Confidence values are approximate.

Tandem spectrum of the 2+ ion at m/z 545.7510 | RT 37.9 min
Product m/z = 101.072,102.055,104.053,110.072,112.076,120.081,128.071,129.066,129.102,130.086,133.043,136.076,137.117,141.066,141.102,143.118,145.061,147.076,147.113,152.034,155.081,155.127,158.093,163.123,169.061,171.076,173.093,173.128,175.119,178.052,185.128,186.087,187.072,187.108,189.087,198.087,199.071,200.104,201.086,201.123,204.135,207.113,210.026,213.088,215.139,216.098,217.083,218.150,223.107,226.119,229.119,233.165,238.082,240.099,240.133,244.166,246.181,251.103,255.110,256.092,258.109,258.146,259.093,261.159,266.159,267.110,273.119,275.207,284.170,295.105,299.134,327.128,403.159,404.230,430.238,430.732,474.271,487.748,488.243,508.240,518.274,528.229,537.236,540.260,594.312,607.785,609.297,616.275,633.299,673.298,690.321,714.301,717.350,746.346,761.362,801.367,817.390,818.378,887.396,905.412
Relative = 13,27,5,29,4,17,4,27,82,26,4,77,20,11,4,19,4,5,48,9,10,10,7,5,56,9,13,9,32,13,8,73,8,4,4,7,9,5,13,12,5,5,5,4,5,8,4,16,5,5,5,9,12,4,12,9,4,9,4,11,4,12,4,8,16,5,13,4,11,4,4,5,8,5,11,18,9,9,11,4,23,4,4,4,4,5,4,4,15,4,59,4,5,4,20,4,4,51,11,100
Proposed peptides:
  GQSGAGN(deam)NWAK (90%)
  GQSGAGNN(deam)WAK (10%)
Too few site-determining ions to place the modification firmly.
Modified residues: deamidation on N7; Elemental formula: C45H67N15O17; Precursor error: +3.2 ppm; Bond coverage: 9 of 10
Assignments, taking the likeliest candidate: 101.072 -> imm. Q | 129.066 -> internal-GA | 129.102 -> y1-18 | 130.086 -> y1-17 | 145.061 -> internal-SG | 147.113 -> y1 | 158.093 -> a2 | 169.061 -> b2-17 | 186.087 -> b2 | 198.087 -> internal-QS-18 | 201.123 -> y2-17 | 216.098 -> internal-QS | 218.150 -> y2 | 255.110 -> b3-18 | 256.092 -> b3-17 | 273.119 -> b3 | 404.230 -> y3 | 518.274 -> y4 | 537.236 -> precursor-17^2+ | 616.275 -> y5-17 | 633.299 -> y5 | 673.298 -> y6-17 | 690.321 -> y6 | 761.362 -> y7 | 818.378 -> y8 | 887.396 -> y9-18 | 905.412 -> y9

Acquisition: Sample organism: Homo sapiens. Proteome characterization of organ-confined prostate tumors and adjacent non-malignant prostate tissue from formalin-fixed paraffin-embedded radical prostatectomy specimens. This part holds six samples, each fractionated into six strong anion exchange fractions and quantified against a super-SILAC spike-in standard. Sample conditions: material: prostate tissue, FFPE radical prostatectomy; extract: whole cell protein extract, FASP digest; method: super-SILAC spike-in, SAX fractionation, Q Exactive. Peptides were fragmented with HCD.